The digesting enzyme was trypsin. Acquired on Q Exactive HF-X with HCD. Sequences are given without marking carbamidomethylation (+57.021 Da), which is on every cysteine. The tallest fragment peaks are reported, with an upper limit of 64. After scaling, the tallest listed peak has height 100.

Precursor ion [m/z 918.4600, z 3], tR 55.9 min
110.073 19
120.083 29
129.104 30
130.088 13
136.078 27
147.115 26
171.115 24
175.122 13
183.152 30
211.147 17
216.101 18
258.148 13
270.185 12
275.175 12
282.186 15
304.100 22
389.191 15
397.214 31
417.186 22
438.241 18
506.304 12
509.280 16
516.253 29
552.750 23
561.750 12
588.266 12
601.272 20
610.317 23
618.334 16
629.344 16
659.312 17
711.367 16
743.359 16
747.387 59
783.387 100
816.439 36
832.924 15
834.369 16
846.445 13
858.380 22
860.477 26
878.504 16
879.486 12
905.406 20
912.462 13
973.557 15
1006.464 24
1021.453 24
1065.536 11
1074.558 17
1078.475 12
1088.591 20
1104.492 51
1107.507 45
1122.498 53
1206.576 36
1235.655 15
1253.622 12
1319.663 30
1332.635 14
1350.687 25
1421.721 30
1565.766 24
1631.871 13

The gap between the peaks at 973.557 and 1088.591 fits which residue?
Gap 115.034: aspartate (D), residue mass 115.027.

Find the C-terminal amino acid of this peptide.
K, that is, lysine.

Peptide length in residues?
It has 24 residues.

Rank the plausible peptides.
NTFSHGVDYTPIADFDLLHTAYQK, 99%

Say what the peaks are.
y1 at 147.115; y2 at 275.175; y3 at 438.241; y4 at 509.280; y6 at 747.387; y7 at 860.477; y8 at 973.557; y9 at 1088.591; y10 at 1235.655; y10^2 at 618.334; y11 at 1350.687; y12 at 1421.721; y12^2 at 711.367; y14 at 1631.871; y14^2 at 816.439; b2 at 216.101; b7 at 743.359; b8 at 858.380; b9 at 1021.453; b10 at 1122.498; b10^2 at 561.750; b12 at 1332.635; y1-H2O at 129.104; y1-NH3 at 130.088; y2-NH3 at 258.148; b10-H2O at 1104.492; b10-H2O^2 at 552.750; b11-H2O^2 at 601.272; p-H2O^3 at 912.462; internal-PI-CO at 183.152; internal-PI at 211.147; internal-PIA at 282.186; internal-PIAD at 397.214; internal-PIADFD at 659.312; Imm-H at 110.073; Imm-F at 120.083; Imm-Y at 136.078
Probable second peptide in the scan: GMDIVIVTTANTDEEAR, charge 2, m/z 917.96; its peaks: y1 at 175.122; b3 at 304.100; b4 at 417.186; b5 at 516.253; b6 at 629.344; y7 at 834.369; y8 at 905.406; y9 at 1006.464; y10 at 1107.507; y11 at 1206.576; y12 at 1319.663